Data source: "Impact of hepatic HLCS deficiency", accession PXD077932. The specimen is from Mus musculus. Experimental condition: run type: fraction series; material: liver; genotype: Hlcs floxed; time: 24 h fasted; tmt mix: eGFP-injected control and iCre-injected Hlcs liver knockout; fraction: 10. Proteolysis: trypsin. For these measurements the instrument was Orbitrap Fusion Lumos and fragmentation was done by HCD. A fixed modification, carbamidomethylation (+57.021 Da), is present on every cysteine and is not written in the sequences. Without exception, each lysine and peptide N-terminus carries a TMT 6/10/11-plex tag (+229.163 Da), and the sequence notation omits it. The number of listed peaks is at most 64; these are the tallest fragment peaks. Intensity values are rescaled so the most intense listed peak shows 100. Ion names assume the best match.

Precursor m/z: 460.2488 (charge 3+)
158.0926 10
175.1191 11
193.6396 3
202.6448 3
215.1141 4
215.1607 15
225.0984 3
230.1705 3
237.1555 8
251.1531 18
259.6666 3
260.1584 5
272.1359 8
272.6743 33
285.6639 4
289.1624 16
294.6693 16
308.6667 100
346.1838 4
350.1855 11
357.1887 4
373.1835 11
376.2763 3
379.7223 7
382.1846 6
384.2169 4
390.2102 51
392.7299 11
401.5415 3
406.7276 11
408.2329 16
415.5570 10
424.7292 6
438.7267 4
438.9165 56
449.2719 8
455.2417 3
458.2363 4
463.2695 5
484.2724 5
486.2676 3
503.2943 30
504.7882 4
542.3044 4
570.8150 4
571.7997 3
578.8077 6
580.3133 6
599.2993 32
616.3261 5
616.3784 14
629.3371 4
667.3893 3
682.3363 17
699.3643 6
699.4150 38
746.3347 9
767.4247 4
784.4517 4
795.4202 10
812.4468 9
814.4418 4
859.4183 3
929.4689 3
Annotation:
308.6667: b3++
438.9165: parent-CH4SO+++
390.2102: y4
699.4150: y7-CH4SO
599.2993: b3-NH3
503.2943: y5
251.1531: b2++
289.1624: y3
616.3784: y6
175.1191: y1
373.1835: y4-NH3
158.0926: y1-NH3
746.3347: b4-NH3
812.4468: b5-CH4SO
272.1359: y3-NH3
382.1846: b4++
699.3643: b4-CH4SO
484.2724: b2-NH3
616.3261: b3
814.4418: y8-CH4SO
215.1141: y2-NH3
438.7267: b5++
230.1705: tag ion
929.4689: y9-CH4SO
193.6396: b1++
859.4183: b5-NH3
486.2676: y5-NH3
Candidate: RDDM(ox)LITGGR (prob. 99%)
Modifications: oxidation on M4; Molecular formula: C53[13C]4H100N17[15N]O19S; Monoisotopic mass: 1377.7237 Da; Precursor error: +0.6 ppm; Explained intensity: 63%; Bond coverage: 8 of 9; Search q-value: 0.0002; Source protein: Aldehyde oxidase 3 (Aox3, G3X982); Stretches of unproven order: none